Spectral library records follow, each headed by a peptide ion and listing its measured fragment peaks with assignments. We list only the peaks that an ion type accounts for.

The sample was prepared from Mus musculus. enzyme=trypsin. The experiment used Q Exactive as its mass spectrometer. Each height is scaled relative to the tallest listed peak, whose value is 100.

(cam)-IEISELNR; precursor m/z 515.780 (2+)
143.118	85	a1
158.093	3	y1-NH3
175.119	11	y1
217.082	4	internal SE
228.134	2	internal LN
272.137	7	y2-NH3
272.160	33	a2
289.162	3	y2
300.155	19	b2
312.155	4	internal EIS-H2O
330.165	3	internal EIS
385.220	4	y3-NH3
402.246	13	y3
413.240	1	b3
531.290	7	y4
600.311	2	y5-H2O
601.294	3	y5-NH3
618.321	55	y5
713.394	4	y6-H2O
714.382	4	y6-NH3
731.405	100	y6
842.438	11	y7-H2O
860.448	55	y7
Confidence: 85%